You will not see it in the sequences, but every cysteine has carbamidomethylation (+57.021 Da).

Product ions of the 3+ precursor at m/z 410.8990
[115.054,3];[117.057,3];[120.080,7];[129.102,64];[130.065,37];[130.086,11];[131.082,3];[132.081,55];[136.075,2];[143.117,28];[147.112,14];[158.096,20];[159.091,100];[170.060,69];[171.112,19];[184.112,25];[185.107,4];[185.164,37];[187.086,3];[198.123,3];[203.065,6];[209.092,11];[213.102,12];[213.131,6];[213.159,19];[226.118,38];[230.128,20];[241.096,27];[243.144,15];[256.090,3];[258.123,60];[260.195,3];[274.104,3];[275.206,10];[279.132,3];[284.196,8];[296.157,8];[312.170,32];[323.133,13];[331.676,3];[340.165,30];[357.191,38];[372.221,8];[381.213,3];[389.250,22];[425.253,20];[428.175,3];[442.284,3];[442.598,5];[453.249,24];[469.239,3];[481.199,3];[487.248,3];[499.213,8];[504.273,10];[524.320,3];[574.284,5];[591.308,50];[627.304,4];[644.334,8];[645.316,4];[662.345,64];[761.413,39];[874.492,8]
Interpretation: WAVIVASDNKK, probability 99%
Elemental formula: C56H91N15O16
Calculated mass: 1229.6768 Da
Precursor error: -1.3 ppm
Bond coverage: 9 of 10
Source protein: Glutaconyl-CoA decarboxylase subunit alpha (HMPREF9195_01433, A0AA87TER5)
Protein positions: 105-115
Observed mass: 1229.675 Da
Order not shown by the fragments: W1-A2
Fragment annotation: 129.102 is y1-H2O, 130.086 is y1-NH3, 143.117 is AV-CO internal, 147.112 is y1, 159.091 is Imm-W, 171.112 is AV internal, 185.164 is VI-CO internal, 203.065 is SD internal, 213.159 is VI internal, 230.128 is a2, 243.144 is NK internal, 256.090 is ASD-H2O internal, 258.123 is b2, 274.104 is ASD internal, 275.206 is y2, 284.196 is AVI internal, 296.157 is y5²⁺, 331.676 is y6²⁺, 357.191 is b3, 372.221 is y3-NH3, 381.213 is y7²⁺, 389.250 is y3, 487.248 is y4-NH3, 504.273 is y4, 574.284 is y5-NH3, 591.308 is y5, 644.334 is y6-H2O, 645.316 is y6-NH3, 662.345 is y6, 761.413 is y7, 874.492 is y8

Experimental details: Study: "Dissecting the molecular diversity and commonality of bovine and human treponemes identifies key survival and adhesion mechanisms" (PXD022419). Recorded for this sample: material: cell pellet. Peptides were generated by digestion with trypsin. Mass spectrometer used: Q Exactive.